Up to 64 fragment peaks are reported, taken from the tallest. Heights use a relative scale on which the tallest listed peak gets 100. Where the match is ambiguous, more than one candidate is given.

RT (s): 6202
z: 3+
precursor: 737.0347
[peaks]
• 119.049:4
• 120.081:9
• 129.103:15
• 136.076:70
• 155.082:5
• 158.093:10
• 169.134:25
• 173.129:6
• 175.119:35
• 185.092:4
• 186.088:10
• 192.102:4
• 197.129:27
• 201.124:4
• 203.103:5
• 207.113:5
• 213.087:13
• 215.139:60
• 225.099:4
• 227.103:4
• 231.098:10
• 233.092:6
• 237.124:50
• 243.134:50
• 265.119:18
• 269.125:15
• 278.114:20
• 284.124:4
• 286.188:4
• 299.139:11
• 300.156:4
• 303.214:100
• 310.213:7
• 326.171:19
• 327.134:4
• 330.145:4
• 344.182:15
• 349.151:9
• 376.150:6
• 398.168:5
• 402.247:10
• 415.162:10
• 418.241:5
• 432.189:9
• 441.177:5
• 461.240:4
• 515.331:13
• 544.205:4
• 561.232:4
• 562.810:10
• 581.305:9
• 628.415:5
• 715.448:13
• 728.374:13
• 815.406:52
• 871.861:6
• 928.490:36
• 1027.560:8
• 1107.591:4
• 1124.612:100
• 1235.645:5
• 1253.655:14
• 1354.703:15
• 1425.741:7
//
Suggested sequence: LETYYNATEPVISFYDKR - 99%
Modifications: none | Formula: C102H149N23O32 | Theoretical neutral mass: 2208.0739 Da | Matched intensity: 85% | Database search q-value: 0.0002 | Protein match: Adenylate kinase isoenzyme 1 (Ak1, Q9R0Y5) | Species: Mus musculus | Observed mass: 2208.082 Da
Peaks accounted for: Imm-F at 120.081; Imm-Y at 136.076; y1-NH3 at 158.093; PV-CO internal at 169.134; IS-CO internal at 173.129; y1 at 175.119; NA internal at 186.088; PV internal at 197.129; IS internal at 201.124; ET-CO internal at 203.103; ET-H2O internal at 213.087; a2 at 215.139; EP internal at 227.103; ET internal at 231.098; TY-CO internal at 237.124; b2 at 243.134; TY internal at 265.119; YN internal at 278.114; y2-NH3 at 286.188; YY-CO internal at 299.139; y2 at 303.214; PVI internal at 310.213; b3-H2O at 326.171; YY internal at 327.134; b3 at 344.182; YNA internal at 349.151; y3 at 418.241; YYN internal at 441.177; y9++ at 562.810; y4 at 581.305; y5 at 728.374; y6 at 815.406; y7 at 928.490; y8 at 1027.560; y9-NH3 at 1107.591; y9 at 1124.612; y10-H2O at 1235.645; y10 at 1253.655; y11 at 1354.703; y12 at 1425.741

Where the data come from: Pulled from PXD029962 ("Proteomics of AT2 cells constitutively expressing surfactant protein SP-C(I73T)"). The sample was sourced from Mus musculus. Sample details: strain: C57BL/6J; material: isolated lung alveolar type 2 cells; genotype: Sftpc I73T knock-in with Emc3 deletion in AT2 cells (I73T/CreERT;Emc3 flox/flox). The peptides come from proteins digested with trypsin. The mass spectrometer used was Q Exactive HF, with HCD as the fragmentation method.